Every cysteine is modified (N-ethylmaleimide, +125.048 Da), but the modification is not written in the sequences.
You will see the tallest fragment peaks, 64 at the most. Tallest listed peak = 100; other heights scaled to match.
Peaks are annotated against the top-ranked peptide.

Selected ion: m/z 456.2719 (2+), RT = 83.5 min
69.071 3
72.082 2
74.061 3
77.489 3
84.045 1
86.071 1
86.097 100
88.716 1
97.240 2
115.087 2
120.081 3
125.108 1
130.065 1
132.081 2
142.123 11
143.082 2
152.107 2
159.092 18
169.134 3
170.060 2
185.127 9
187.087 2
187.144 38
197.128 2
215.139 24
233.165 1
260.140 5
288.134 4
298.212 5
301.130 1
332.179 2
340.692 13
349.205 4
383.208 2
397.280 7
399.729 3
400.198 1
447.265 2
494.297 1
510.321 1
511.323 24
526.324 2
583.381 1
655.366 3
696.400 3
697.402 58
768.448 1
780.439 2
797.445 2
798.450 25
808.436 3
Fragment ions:
y1	185.13
y2	298.21
y3	397.28
y4	511.32
y5	697.40
y5^2	349.21
y6	798.45
y6^2	399.73
b2	215.14
y4-NH3	494.30
y5-NH3^2	340.69
y6-H2O	780.44
b2-H2O	197.13
b3-H2O	383.21
a2	187.14
p-H2O^2	447.27
int. TW-CO	260.14
int. TW	288.13
int. WN	301.13
int. WNV	400.20
immonium V	72.08
immonium T	74.06
immonium L/I	86.10
immonium W	159.09
Call: ITWNVIR(+10)
Chance of being right: 0.99
Competing matches: none found
PTMs: a heavy SILAC label on R7; Formula: C36[13C]6H68N8[15N]4O10; Monoisotopic mass: 910.5264 Da; Explained intensity: 85%; Bond coverage: 6 of 6; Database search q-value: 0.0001; From protein: V-type proton ATPase catalytic subunit A isoform 2 (Vha68-2, Q27331); Protein positions: 562-568; Species: Drosophila melanogaster; Observed mass: 910.529 Da; Order taken from the database: none

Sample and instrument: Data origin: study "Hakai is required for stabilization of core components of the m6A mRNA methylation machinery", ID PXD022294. Sample species: Drosophila melanogaster. Conditions of this sample: strain: S2R+; material: cells; silac mix: Hakai knockdown (heavy) vs lacZ control knockdown (light), forward. The proteins underwent trypsin digestion. Which instrument and fragmentation? Q Exactive Plus and HCD.